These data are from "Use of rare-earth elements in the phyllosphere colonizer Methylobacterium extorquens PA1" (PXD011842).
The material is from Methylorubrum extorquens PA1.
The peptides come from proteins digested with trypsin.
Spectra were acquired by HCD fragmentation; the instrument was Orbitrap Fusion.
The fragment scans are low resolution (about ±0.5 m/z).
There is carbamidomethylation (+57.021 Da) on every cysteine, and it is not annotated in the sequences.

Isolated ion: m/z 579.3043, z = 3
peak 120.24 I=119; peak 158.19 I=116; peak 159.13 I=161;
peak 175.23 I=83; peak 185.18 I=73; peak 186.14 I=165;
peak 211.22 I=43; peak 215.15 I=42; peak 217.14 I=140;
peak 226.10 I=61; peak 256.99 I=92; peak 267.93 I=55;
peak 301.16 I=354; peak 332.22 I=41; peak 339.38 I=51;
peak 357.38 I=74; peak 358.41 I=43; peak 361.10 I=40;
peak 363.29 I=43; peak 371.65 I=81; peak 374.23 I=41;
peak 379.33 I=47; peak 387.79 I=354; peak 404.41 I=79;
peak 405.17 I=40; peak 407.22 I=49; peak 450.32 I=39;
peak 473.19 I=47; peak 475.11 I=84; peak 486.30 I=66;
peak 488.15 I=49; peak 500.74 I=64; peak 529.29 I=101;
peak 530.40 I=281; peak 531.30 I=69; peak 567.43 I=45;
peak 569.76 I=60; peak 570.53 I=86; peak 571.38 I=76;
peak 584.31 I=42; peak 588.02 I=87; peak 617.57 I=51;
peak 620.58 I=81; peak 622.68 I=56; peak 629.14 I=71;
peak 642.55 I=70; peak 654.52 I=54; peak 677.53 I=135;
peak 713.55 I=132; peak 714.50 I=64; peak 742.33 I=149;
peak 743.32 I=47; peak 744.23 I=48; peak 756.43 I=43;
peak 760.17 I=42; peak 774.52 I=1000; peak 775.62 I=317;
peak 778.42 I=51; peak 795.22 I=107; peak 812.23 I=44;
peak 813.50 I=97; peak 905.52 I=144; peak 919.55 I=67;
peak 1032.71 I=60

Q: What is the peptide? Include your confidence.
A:
#1 NAAFALATAMPFGLNAR (prob. 99%)

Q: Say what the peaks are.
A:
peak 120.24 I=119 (imm. F); peak 158.19 I=116 (a_2 or y_1-17); peak 159.13 I=161 (?);
peak 175.23 I=83 (y_1); peak 185.18 I=73 (?); peak 186.14 I=165 (b_2);
peak 211.22 I=43 (?); peak 215.15 I=42 (?); peak 217.14 I=140 (?);
peak 226.10 I=61 (?); peak 256.99 I=92 (b_3); peak 267.93 I=55 (?);
peak 301.16 I=354 (?); peak 332.22 I=41 (?); peak 339.38 I=51 (?);
peak 357.38 I=74 (?); peak 358.41 I=43 (?); peak 361.10 I=40 (?);
peak 363.29 I=43 (?); peak 371.65 I=81 (?); peak 374.23 I=41 (?);
peak 379.33 I=47 (?); peak 387.79 I=354 (y_7^2); peak 404.41 I=79 (b_4);
peak 405.17 I=40 (?); peak 407.22 I=49 (?); peak 450.32 I=39 (?);
peak 473.19 I=47 (?); peak 475.11 I=84 (b_5); peak 486.30 I=66 (?);
peak 488.15 I=49 (?); peak 500.74 I=64 (?); peak 529.29 I=101 (?);
peak 530.40 I=281 (y_5 or b_11^2); peak 531.30 I=69 (?); peak 567.43 I=45 (?);
peak 569.76 I=60 (?); peak 570.53 I=86 (?); peak 571.38 I=76 (?);
peak 584.31 I=42 (?); peak 588.02 I=87 (?); peak 617.57 I=51 (?);
peak 620.58 I=81 (?); peak 622.68 I=56 (?); peak 629.14 I=71 (?);
peak 642.55 I=70 (?); peak 654.52 I=54 (?); peak 677.53 I=135 (y_6);
peak 713.55 I=132 (?); peak 714.50 I=64 (?); peak 742.33 I=149 (?);
peak 743.32 I=47 (?); peak 744.23 I=48 (?); peak 756.43 I=43 (?);
peak 760.17 I=42 (?); peak 774.52 I=1000 (y_7); peak 775.62 I=317 (y_7 13C);
peak 778.42 I=51 (?); peak 795.22 I=107 (?); peak 812.23 I=44 (?);
peak 813.50 I=97 (b_9-18); peak 905.52 I=144 (y_8); peak 919.55 I=67 (?);
peak 1032.71 I=60 (?)

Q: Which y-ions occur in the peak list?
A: y1, y6, y7 and y8.

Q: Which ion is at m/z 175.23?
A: The signal at m/z 175.23 corresponds to y_1, namely the last residue (R), charge 1+.